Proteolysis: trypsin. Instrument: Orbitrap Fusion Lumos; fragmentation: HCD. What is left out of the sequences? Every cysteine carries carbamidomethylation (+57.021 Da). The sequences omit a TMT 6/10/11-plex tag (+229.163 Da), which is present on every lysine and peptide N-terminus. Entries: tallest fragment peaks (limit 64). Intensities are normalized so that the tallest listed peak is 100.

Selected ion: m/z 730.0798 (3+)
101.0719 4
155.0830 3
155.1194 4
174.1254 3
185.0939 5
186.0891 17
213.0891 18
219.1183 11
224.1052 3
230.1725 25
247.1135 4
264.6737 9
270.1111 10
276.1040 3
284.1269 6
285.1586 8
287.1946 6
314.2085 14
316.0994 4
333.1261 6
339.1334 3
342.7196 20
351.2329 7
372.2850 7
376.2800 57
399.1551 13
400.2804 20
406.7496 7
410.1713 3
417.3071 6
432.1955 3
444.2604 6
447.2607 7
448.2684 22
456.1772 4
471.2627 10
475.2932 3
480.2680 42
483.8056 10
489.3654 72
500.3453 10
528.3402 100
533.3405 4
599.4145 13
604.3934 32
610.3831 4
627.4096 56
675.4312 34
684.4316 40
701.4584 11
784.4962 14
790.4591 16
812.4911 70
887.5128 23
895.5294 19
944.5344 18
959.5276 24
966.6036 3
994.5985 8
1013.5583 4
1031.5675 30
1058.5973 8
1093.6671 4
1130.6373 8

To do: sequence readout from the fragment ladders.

Since the precursor at m/z 730.0798 has charge 3+, its neutral mass is 2187.218 Da.

With water plus a proton (19.018) as the starting point, the y ladder from the C-terminus reads:
y1 376.2800: +357.2622 = K(+229.16)
y2 489.3654: +113.0854 = L/I
y3 604.3934: +115.0280 = D
y4 675.4312: +71.0378 = A
y5 790.4591: +115.0279 = D
y6 887.5128: +97.0537 = P
y7 944.5344: +57.0216 = G
y8 1031.5675: +87.0331 = S
y9 1130.6373: +99.0698 = V
MH+ minus the last y ion: 1057.59 = a stretch of undetermined residues

Starting from a proton (1.007), the b series reads from the N-terminus:
b1 287.1946: +286.1873 = G with the terminal +229.16
b2 400.2804: +113.0858 = L/I
b3 528.3402: +128.0598 = Q
b4 627.4096: +99.0694 = V
b5 684.4316: +57.0220 = G
b6 812.4911: +128.0595 = Q
b7 959.5276: +147.0365 = M(+15.99)
b8 1058.5973: +99.0697 = V

The match is GLQVGQM(ox)VVSGPDADIK (calculated mass 2187.197 Da). The mass differences alone cannot distinguish L from I.

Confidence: 0.99
Peak identities:
ion	m/z
immonium Q	101.07
int. GP	155.08
int. PD-CO	185.09
int. GQ	186.09
int. PD	213.09
int. M(ox)V-CO	219.12
cleaved tag	230.17
int. M(ox)V	247.11
int. GPD	270.11
int. QM(ox)	276.10
int. PDA	284.13
int. QVG	285.16
b1	287.19
int. GQM(ox)	333.13
a2	372.29
y1	376.28
int. PDAD	399.16
b2	400.28
int. VGQM(ox)	432.20
y6²⁺	444.26
y2	489.37
a3	500.35
b3	528.34
a4	599.41
y3	604.39
b4-NH3	610.38
b4	627.41
y4	675.43
b5	684.43
a6	784.50
y5	790.46
b6	812.49
y6	887.51
b7-CH4SO	895.53
y7	944.53
b7	959.53
b8-CH4SO	994.60
y8-H2O	1013.56
y8	1031.57
b8	1058.60
b9-CH4SO	1093.67
y9	1130.64